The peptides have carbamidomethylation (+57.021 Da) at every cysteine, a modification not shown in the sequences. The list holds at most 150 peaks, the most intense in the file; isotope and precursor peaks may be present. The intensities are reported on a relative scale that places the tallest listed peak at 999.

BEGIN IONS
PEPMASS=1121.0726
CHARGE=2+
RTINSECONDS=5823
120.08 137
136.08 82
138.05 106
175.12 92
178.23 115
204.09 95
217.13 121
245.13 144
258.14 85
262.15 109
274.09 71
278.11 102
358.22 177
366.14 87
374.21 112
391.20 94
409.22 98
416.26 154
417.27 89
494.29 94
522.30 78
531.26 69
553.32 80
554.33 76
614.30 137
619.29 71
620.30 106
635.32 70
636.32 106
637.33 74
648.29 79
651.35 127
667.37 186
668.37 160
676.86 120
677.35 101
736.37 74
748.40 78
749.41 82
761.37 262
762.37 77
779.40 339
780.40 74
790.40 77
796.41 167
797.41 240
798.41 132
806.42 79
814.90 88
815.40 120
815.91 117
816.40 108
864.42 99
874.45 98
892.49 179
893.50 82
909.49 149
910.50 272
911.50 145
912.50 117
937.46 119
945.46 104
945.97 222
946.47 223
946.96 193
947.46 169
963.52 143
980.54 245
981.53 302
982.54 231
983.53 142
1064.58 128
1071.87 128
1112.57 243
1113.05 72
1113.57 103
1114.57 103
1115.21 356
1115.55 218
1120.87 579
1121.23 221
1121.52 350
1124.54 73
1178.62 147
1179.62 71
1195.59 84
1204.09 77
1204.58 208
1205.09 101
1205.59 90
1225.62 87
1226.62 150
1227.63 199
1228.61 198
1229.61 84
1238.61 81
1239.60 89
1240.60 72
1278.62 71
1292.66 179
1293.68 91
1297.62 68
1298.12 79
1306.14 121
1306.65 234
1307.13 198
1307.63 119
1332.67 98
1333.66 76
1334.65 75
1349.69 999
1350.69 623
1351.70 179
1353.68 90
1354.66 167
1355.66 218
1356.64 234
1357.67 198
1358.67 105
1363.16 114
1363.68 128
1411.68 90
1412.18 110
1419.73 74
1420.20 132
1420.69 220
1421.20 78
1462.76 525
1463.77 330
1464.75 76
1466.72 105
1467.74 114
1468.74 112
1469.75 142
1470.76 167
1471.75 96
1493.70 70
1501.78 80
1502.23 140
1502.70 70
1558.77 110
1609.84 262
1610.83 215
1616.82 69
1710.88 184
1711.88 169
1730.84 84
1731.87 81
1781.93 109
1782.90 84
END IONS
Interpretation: GLSMAATFIGNNTAIQELFSR
Chance of being right: 99%
Molecular formula: C98H157N27O31S; Calculated mass: 2240.1260 Da; Precursor error: +2.1 ppm; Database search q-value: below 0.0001; Neutral mass: 2240.131 Da; Residues whose order the peaks leave open: G1-S3, M4-A5, F8-I9
Ion assignments: 120.08 (imm. F) | 175.12 (y1) | 245.13 (y2-17) | 258.14 (b3) | 262.15 (y2) | 391.20 (int. AATF) | 409.22 (y3) | 522.30 (y4) | 531.26 (b6) | 614.30 (b7-18) | 651.35 (y5) | 761.37 (b8-18) | 762.37 (b8-18 isotope) | 779.40 (y6) | 780.40 (y6 isotope) | 796.41 (y14-18^2) | 874.45 (b9-18) | 892.49 (y7) | 963.52 (y8) | 1064.58 (y9) | 1112.57 (prec-17^2) | 1178.62 (y10) | 1179.62 (y10 isotope) | 1278.62 (b13) | 1292.66 (y11) | 1332.67 (y12-17) | 1349.69 (y12) | 1350.69 (y12 isotope) | 1351.70 (y12 2nd isotope) | 1462.76 (b15) | 1463.77 (b15 isotope) | 1609.84 (y14) | 1610.83 (y14 isotope) | 1710.88 (y15) | 1711.88 (y15 isotope) | 1781.93 (y16)

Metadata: Protein digestion was performed with trypsin. Instrument used: Orbitrap Fusion Lumos. Fragmentation used: HCD.